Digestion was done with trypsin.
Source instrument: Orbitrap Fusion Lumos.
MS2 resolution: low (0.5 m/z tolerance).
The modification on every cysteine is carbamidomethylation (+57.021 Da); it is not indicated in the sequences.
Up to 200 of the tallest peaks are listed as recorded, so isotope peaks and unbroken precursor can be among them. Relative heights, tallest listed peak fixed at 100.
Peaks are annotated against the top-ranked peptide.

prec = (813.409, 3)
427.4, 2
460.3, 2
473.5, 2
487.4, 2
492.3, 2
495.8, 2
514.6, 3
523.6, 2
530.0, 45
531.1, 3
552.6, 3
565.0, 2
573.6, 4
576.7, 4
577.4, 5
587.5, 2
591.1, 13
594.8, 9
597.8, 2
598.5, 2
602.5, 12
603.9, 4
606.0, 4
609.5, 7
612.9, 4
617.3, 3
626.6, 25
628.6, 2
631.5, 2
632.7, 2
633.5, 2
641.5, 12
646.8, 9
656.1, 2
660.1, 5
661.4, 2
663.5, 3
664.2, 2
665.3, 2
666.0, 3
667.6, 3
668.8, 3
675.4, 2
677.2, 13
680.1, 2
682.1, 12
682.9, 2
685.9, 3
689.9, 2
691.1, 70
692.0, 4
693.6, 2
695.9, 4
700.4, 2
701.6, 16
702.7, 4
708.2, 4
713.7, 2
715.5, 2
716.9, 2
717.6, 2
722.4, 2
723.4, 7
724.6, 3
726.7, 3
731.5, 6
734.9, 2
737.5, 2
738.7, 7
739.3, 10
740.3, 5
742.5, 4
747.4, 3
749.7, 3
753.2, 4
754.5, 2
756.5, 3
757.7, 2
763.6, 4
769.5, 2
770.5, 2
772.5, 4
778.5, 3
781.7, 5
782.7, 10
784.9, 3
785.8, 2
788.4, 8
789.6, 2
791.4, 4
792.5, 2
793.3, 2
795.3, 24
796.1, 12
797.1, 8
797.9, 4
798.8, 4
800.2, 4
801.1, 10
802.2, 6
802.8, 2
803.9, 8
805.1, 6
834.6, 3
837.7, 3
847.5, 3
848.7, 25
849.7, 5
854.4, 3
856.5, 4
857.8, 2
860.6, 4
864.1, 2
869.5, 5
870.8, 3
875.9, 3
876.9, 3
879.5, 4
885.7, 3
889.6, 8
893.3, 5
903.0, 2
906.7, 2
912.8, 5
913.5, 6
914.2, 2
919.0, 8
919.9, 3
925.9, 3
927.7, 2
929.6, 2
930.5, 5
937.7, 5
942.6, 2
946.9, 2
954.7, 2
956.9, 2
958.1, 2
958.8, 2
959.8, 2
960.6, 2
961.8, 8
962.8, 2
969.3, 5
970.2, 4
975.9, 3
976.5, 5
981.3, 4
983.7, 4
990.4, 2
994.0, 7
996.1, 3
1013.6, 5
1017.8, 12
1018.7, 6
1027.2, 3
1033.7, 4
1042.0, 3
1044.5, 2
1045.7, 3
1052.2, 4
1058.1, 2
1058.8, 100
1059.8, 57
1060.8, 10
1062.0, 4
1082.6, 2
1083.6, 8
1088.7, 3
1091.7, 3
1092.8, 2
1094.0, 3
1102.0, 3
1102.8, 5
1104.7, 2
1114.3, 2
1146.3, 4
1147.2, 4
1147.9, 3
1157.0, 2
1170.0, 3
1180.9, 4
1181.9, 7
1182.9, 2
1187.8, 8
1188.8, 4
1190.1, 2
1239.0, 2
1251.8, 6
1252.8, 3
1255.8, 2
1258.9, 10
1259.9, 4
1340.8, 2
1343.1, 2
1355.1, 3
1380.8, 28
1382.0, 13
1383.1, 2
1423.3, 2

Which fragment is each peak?
- y6, 602.5
- y7 +V, 701.6
- y8 +F, 848.7
- y9 +I, 961.8
- y10 +P, 1058.8
- y10++, 530.0
- y11 +E, 1187.8
- y12 +A, 1258.9
- b8, 889.6
- b11++ +GAY, 591.1
- b12 +A, 1251.8
- b12++, 626.6
- b13 +E, 1380.8
- b13++, 691.1
- b14++ +P, 739.3
- b13-H2O++, 682.1
- y7 isotope, 702.7
- y8 isotope, 849.7
- y9 isotope, 962.8
- y10 isotope, 1059.8
- y11 isotope, 1188.8
- b12 isotope, 1252.8
- y12 isotope, 1259.9
- b13 isotope, 1382.0

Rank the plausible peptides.
FDAM(ox)HAVTGAYAEPIFVDVLGAK (99%)

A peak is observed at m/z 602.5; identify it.
The peak at m/z 602.5 comes from y6, that is, the last 6 residues (DVLGAK), charge 1+.

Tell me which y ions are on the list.
y6, y7, y8, y9, y10, y11 and y12.